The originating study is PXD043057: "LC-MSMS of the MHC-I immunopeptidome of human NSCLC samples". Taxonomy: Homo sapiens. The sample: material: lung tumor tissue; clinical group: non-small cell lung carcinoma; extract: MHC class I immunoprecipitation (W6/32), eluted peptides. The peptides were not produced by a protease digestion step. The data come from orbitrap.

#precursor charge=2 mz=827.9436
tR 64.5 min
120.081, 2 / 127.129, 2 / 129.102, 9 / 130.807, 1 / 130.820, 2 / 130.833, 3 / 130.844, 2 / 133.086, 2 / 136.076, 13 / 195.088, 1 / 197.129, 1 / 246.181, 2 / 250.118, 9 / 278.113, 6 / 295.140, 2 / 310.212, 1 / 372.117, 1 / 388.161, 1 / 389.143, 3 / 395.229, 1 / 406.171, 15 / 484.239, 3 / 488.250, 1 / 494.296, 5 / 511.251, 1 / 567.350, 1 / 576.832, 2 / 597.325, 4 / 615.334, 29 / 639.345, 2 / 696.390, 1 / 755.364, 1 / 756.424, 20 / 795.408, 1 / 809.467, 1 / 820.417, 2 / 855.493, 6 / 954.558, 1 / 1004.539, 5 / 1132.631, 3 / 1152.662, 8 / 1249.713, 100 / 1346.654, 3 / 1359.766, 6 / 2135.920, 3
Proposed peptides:
1. NYQPPTVVPGGDLAKV	90%
Mods: none
Matched intensity: 70%
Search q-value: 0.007
Measured neutral mass: 1653.873 Da
Fragment ions: Y immonium 136.08, int VP 197.13, y2 246.18, a2 250.12, b2 278.11, b3-H2O 388.16, b3-NH3 389.14, int PPTV 395.23, b3 406.17, int PPTVV 494.30, int PGGDLA 511.25, y12²⁺ 576.83, y8 756.42, y9 855.49, y10 954.56, y12 1152.66, y13 1249.71, y14-H2O 1359.77